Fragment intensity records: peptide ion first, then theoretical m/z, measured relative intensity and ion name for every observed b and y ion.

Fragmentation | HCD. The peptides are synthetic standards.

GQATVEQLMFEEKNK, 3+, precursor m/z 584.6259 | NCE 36
186.087: 100 <b2> | 794.404: 72 <y6> | 925.445: 62 <y7> | 1038.529: 36 <y8> | 261.156: 35 <y2>
518.293: 29 <y4> | 647.336: 27 <y5> | 389.251: 27 <y3> | 648.319: 22 <y10 2+> | 257.124: 18 <b3>
1295.630: 16 <y10> | 1166.587: 12 <y9> | 147.113: 11 <y1> | 697.853: 7 <y11 2+> | 463.226: 7 <y7 2+>
397.706: 5 <y6 2+> | 748.377: 4 <y12 2+> | 358.172: 4 <b4> | 783.895: 4 <y13 2+> | 583.797: 2 <y9 2+>
1394.698: 2 <y11> | 519.768: 2 <y8 2+>

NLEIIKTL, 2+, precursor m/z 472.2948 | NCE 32
361.245: 100 <y3> | 228.134: 80 <b2> | 357.177: 48 <b3> | 474.329: 37 <y4> | 716.455: 26 <y6>
233.150: 23 <y2> | 356.224: 22 <b6 2+> | 587.413: 19 <y5> | 132.102: 13 <y1> | 470.261: 8 <b4>
812.488: 2 <b7> | 583.345: 1 <b5> | 829.539: 1 <y7> | 294.210: 1 <y5 2+> | 237.668: 1 <y4 2+>

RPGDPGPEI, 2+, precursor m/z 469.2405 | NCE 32
580.284: 100 <b6> | 426.210: 43 <b4> | 806.379: 32 <b8> | 132.102: 16 <y1> | 358.197: 8 <y3>
339.172: 6 <b7 2+> | 512.271: 6 <y5> | 403.693: 4 <b8 2+> | 290.646: 3 <b6 2+> | 254.161: 3 <b2>
523.262: 3 <b5> | 262.135: 2 <b5 2+> | 415.219: 1 <y4> | 261.145: 1 <y2> | 311.183: 1 <b3>
677.337: 1 <b7>

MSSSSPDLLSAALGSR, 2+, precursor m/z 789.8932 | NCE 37
1099.611: 100 <y11> | 661.363: 55 <y7> | 887.531: 42 <y9> | 774.447: 36 <y8> | 1186.643: 17 <y12>
1002.558: 16 <y10> | 219.080: 16 <b2> | 574.331: 12 <y6> | 503.294: 12 <y5> | 1273.675: 12 <y13>
175.119: 10 <y1> | 319.172: 9 <y3> | 1360.707: 9 <y14> | 432.257: 8 <y4> | 306.112: 5 <b3>
1447.739: 5 <y15> | 550.309: 4 <y11 2+> | 262.151: 2 <y2> | 393.144: 1 <b4>

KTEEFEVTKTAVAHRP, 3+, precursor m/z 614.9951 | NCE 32
751.421: 100 <y7> | 857.942: 83 <y15 2+> | 650.373: 50 <y6> | 807.418: 47 <y14 2+> | 480.268: 43 <y4>
579.336: 42 <y5> | 230.150: 31 <b2> | 964.462: 27 <b8> | 879.516: 26 <y8> | 764.346: 24 <b6>
863.415: 24 <b7> | 980.564: 21 <y9> | 490.785: 19 <y9 2+> | 440.262: 18 <y8 2+> | 376.214: 17 <y7 2+>
409.231: 16 <y3> | 597.306: 16 <b10 2+> | 742.896: 15 <y13 2+> | 1092.557: 13 <b9> | 1079.632: 10 <y10>
540.320: 9 <y10 2+> | 116.071: 8 <y1>

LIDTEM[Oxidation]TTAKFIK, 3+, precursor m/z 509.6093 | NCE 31
650.826: 100 <y11 2+> | 593.313: 31 <y10 2+> | 147.113: 25 <y1> | 808.493: 22 <y7> | 227.175: 18 <b2>
955.528: 13 <y8> | 542.789: 12 <y9 2+> | 407.265: 11 <y3> | 478.268: 10 <y8 2+> | 260.197: 8 <y2>
606.397: 7 <y5> | 1084.571: 6 <y9> | 535.360: 5 <y4> | 342.202: 2 <b3>

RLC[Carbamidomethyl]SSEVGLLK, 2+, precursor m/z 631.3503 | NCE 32
1002.504: 100 <b9> | 889.420: 92 <b8> | 147.113: 76 <y1> | 260.197: 64 <y2> | 1115.588: 51 <b10>
733.330: 42 <b6> | 445.213: 24 <b8 2+> | 430.302: 15 <y4> | 832.398: 14 <b7> | 529.371: 14 <y5>
373.281: 8 <y3> | 501.755: 8 <b9 2+> | 416.703: 6 <b7 2+> | 1105.592: 4 <y10> | 517.255: 2 <b4>
992.508: 2 <y9> | 604.287: 2 <b5>